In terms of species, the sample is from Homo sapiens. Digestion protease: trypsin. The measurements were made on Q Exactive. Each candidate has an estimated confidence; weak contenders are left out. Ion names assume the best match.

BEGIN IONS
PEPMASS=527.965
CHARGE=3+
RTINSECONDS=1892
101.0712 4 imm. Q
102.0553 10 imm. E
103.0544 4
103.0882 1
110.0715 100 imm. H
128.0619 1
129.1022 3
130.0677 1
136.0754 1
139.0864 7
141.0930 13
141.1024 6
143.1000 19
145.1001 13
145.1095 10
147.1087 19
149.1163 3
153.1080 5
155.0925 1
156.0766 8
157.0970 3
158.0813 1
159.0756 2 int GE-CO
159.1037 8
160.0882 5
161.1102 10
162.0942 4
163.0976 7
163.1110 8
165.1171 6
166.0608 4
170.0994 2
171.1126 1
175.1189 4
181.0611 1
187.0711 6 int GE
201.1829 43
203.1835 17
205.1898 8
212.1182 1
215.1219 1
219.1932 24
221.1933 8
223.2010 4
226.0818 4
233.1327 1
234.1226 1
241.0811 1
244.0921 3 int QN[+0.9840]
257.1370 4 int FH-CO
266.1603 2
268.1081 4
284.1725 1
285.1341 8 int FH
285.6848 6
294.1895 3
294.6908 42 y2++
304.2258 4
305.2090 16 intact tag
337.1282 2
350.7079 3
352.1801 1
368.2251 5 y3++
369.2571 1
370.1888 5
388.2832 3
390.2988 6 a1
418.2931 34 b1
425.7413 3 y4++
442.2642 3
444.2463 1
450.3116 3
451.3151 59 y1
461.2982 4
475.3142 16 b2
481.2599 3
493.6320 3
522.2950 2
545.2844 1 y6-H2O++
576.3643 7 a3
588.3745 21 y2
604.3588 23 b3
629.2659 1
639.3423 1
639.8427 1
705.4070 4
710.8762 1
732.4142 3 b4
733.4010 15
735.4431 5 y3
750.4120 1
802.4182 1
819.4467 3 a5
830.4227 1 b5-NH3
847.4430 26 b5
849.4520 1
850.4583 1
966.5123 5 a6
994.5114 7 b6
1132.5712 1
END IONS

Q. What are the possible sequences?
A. [+304.2054]-LGEQN[+0.9840]FHK[+304.2054] (confidence 90%); or [+304.2054]-LGEQ[+0.9840]NFHK[+304.2054] (confidence 10%)
Too few site-determining ions to place the modification firmly.

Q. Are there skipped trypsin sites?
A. There are none.